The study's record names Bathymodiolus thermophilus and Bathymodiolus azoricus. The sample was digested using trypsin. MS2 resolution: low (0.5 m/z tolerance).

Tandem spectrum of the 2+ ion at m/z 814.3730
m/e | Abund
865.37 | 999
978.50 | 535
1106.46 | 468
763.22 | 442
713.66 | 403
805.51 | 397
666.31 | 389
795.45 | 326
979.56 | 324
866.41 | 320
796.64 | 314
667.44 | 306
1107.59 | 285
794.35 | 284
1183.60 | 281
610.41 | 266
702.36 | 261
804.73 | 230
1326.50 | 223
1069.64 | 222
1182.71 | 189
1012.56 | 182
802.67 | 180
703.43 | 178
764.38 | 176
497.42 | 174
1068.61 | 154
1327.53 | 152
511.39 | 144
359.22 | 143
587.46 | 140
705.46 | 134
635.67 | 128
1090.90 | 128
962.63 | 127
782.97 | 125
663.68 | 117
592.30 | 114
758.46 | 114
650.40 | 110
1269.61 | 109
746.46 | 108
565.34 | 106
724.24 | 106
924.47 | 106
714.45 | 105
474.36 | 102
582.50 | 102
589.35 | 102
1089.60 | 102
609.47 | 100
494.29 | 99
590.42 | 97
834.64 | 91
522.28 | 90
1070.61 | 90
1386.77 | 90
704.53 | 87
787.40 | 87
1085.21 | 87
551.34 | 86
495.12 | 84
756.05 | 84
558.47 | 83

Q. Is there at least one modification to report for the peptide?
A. No, none to report.

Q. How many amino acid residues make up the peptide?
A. Peptide length = 14 residues.

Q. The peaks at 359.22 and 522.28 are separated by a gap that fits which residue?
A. Difference 163.06, in line with tyrosine (Y) (residue mass 163.06).

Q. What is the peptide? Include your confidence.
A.
1. DWGYQLAQDEFGAK (very high)

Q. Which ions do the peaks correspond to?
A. y8 at 865.37; y9 at 978.50; y10 at 1106.46; b6 at 763.22; precursor-18^2+ at 805.51; y6 at 666.31; y9 isotope at 979.56; y8 isotope at 866.41; y10 isotope at 1107.59; y7 at 794.35; y12 at 1326.50; b6 isotope at 764.38; y12 isotope at 1327.53; b3 at 359.22; y11 at 1269.61; b4 at 522.28; y5 at 551.34

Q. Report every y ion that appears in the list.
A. y5, y6, y7, y8, y9, y10, y11 and y12.

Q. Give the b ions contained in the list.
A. b3, b4 and b6.

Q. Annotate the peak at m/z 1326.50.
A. The m/z 1326.50 peak is y12, meaning the last 12 residues (GYQLAQDEFGAK), charge 1+.